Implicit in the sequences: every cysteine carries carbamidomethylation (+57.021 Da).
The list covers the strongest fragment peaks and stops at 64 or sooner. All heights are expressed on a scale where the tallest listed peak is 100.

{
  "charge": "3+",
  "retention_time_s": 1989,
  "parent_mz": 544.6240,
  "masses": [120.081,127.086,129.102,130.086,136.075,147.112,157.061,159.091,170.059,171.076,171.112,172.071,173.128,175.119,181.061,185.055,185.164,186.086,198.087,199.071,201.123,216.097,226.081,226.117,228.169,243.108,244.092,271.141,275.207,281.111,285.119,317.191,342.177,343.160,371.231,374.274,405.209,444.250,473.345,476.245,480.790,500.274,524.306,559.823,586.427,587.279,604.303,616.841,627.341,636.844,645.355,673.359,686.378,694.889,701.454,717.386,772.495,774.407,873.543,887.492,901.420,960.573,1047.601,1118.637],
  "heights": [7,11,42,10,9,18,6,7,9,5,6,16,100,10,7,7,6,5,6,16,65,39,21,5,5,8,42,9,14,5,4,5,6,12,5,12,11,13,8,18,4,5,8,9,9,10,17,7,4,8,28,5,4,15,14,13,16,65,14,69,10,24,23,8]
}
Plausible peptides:
1) NEVGNASSTADLVVKK, 99%
Mods: none | Elemental formula: C68H118N20O26 | Mass error: -1.5 ppm | Intensity explained: 43%
Peak labels: 147.112 -> y1 +K, 275.207 -> y2 +K, 374.274 -> y3 +V, 473.345 -> y4 +V, 586.427 -> y5 +L, 701.454 -> y6 +D, 772.495 -> y7 +A, 873.543 -> y8 +T, 960.573 -> y9 +S, 480.790 -> y9++, 1047.601 -> y10 +S, 524.306 -> y10++, 1118.637 -> y11 +A, 559.823 -> y11++, 616.841 -> y12++ +N, 645.355 -> y13++ +G, 694.889 -> y14++ +V, 244.092 -> b2 +NE, 343.160 -> b3 +V, 129.102 -> y1-H2O, 130.086 -> y1-NH3, 636.844 -> y13-NH3++, 686.378 -> y14-NH3++, 226.081 -> b2-H2O, 216.097 -> a2, 243.108 -> internal-GNA, 271.141 -> internal-VGN, 342.177 -> internal-VGNA
Probably co-isolated: TVIGLQAGSNK (2+, m/z 544.31): 201.123 -> b2, 405.209 -> y4, 476.245 -> y5, 604.303 -> y6, 717.386 -> y7, 774.407 -> y8, 887.492 -> y9

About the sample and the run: The sample under study is from Nasonia vitripennis. Protease: trypsin. The instrument used was Q Exactive HF.